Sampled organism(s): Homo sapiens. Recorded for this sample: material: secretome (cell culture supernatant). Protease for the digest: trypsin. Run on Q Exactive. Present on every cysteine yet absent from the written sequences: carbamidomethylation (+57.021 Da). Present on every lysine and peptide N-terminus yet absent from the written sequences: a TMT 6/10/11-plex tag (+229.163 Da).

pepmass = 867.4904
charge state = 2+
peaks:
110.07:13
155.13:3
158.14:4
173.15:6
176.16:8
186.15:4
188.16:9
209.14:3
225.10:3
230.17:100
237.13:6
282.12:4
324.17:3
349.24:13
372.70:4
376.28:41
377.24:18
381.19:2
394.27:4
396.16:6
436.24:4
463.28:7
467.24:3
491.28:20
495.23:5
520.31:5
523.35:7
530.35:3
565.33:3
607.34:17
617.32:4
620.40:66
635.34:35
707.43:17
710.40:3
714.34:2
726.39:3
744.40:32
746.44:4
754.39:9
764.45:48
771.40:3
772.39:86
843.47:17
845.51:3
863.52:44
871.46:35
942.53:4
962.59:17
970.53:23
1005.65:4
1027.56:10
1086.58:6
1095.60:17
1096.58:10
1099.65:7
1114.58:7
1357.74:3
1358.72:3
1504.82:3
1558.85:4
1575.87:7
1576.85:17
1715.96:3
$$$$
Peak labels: H immonium at 110.07; internal-HV-28 at 209.14; internal-SH at 225.10; intact tag at 230.17; internal-HV at 237.13; internal-GSH at 282.12; internal-SHV at 324.17; a1 at 349.24; y1 at 376.28; b1 at 377.24; internal-GSHV at 381.19; internal-NGSH at 396.16; b6^2 at 436.24; a2 at 463.28; b2 at 491.28; a3 at 520.31; y2 at 523.35; a4 at 607.34; b4-18 at 617.32; y3 at 620.40; b4 at 635.34; y4 at 707.43; a5 at 744.40; y5-18 at 746.44; b5-18 at 754.39; y5 at 764.45; b5 at 772.39; a6 at 843.47; y6-18 at 845.51; y6 at 863.52; b6 at 871.46; a7 at 942.53; y7 at 962.59; b7 at 970.53; b8 at 1027.56; a9 at 1086.58; b9-18 at 1096.58; y8 at 1099.65; b9 at 1114.58; y11 at 1357.74; b11 at 1358.72
Rank 1: FNGSHVVGSPFK [0.99]
Modified residues: only the fixed ones
Chemical formula: C75[13C]8H126N18[15N]2O20
Precursor error: -0.2 ppm
Intensity explained: 86%
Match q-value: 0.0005
Protein: Filamin-B (FLNB, O75369)
Location: 2361-2372